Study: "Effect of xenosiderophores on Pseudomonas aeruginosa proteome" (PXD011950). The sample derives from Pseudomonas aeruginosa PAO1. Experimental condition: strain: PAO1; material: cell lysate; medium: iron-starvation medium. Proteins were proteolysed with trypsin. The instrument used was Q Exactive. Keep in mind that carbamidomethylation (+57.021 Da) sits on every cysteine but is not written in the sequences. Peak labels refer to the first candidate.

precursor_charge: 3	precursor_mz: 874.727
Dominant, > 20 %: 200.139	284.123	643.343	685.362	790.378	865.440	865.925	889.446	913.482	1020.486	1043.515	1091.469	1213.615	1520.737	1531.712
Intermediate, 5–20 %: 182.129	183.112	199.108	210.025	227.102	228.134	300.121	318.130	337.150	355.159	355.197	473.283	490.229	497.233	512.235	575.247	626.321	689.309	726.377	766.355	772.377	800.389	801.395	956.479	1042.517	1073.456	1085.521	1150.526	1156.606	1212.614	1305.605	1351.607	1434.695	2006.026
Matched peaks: y6 (643.34), y7 (790.38), y8 (889.45), y9 (1020.49), y14 (1531.71), y14^2 (766.36), b3 (318.13), b7 (689.31), b10 (1091.47), y6-NH3 (626.32), y7-CH4SO (726.38), b3-H2O (300.12), b10-H2O (1073.46), internal-PEG (284.12), internal-PGDNI (497.23), internal-PEGVE (512.24)
Peptide candidates:
* TTDVTGNCELPEGVEMVM[Oxidation]PGDNIK (prob. 90%)
Modified residues: oxidation on M18
Elemental formula: C107H176N28O42S3
Monoisotopic mass: 2621.1659 Da
Share of listed intensity explained: 39%
Cleavages seen: 7 of 23
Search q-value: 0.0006
From protein: Elongation factor Tu (tufA, P09591)
Species: Pseudomonas aeruginosa
Order not fixed by the main ion series: T1-D3, V4-N7, C8-L10, P11-E15, P19-K24
Looks chimeric with: QVSGYGLEIDPDNIAR (2+), giving b2 (228.13), y4 (473.28), y6 (685.36), y7 (800.39), y9 (1042.52)